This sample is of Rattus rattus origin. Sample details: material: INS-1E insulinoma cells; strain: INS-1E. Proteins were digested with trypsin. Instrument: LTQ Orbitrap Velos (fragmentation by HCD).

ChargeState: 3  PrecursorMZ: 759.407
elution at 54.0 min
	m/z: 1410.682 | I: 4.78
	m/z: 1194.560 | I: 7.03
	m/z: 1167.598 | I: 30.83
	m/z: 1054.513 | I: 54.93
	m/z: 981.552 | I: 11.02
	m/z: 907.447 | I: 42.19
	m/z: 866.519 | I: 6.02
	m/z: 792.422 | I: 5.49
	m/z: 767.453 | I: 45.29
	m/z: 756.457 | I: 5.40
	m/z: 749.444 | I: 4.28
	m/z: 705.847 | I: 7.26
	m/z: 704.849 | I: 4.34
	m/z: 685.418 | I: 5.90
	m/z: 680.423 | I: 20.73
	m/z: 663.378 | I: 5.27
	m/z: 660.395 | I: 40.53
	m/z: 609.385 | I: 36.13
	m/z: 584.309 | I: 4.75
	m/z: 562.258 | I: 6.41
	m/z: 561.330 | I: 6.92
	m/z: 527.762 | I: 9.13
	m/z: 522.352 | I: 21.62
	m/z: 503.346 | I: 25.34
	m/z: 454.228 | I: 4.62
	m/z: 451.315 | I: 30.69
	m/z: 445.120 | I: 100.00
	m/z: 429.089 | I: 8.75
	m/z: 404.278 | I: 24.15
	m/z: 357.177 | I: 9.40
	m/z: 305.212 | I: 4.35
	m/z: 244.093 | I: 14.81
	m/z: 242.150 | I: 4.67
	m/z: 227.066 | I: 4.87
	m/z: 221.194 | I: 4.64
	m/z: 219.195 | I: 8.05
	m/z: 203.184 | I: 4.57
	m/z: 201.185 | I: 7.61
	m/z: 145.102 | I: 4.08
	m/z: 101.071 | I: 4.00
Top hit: [iTRAQ8plex]-VVC[Carbamidomethyl]EDFLQDVSASAK[iTRAQ8plex]
Confidence: secure
Modified residues: an iTRAQ 8-plex tag on the N-terminus, carbamidomethylation on C3 and an iTRAQ 8-plex tag on K15
Chemical formula: C85[13C]14H162N24[15N]2O32S
Share of listed intensity explained: 62%
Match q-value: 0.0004
Annotation:
451.315 → y1
522.352 → y2
609.385 → y3
680.423 → y4
767.453 → y5
866.519 → y6
981.552 → y7
404.278 → b1
503.346 → b2
663.378 → b3
792.422 → b4
907.447 → b5
1054.513 → b6
1167.598 → b7
1410.682 → b9
749.444 → y5-H2O
242.150 → LQ internal
244.093 → QD internal
357.177 → LQD internal
101.071 → Imm-Q
305.212 → cleaved tag